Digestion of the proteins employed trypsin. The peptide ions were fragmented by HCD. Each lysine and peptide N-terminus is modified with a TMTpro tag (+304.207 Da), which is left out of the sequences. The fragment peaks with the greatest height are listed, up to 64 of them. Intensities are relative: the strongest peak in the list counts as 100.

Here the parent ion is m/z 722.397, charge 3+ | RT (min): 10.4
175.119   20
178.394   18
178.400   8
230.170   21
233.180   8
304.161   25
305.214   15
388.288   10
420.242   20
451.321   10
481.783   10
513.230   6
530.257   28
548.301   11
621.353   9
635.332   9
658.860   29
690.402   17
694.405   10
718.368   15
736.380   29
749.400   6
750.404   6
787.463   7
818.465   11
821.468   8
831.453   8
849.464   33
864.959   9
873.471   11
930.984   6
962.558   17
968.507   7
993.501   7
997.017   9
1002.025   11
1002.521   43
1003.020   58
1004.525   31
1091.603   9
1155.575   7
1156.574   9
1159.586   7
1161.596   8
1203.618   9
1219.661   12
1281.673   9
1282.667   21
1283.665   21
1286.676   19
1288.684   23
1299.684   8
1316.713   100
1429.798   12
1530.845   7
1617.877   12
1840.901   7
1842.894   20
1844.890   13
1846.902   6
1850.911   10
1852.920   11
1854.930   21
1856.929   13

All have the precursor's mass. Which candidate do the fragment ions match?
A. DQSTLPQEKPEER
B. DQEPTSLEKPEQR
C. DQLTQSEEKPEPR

Choice A (DQSTLPQEKPEER). Matched ions (b and y): 20 for A, 5 for B and 5 for C.

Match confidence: near certain
Explained peaks: 175.119 [y_1], 304.161 [y_2], 530.257 [y_4], 962.558 [y_5], 481.783 [y_5++], 1091.603 [y_6], 1219.661 [y_7], 1316.713 [y_8], 658.860 [y_8++], 1429.798 [y_9], 1530.845 [y_10], 1617.877 [y_11], 873.471 [y_12++], 420.242 [b_1], 548.301 [b_2], 635.332 [b_3], 736.380 [b_4], 849.464 [b_5], 1203.618 [b_8], 818.465 [b_9++], 513.230 [y_4-NH3], 1299.684 [y_8-NH3], 864.959 [y_12-NH3++], 718.368 [b_4-H2O], 831.453 [b_5-H2O], 821.468 [a_5], 787.463 [internal-PQEK], 305.214 [whole tag]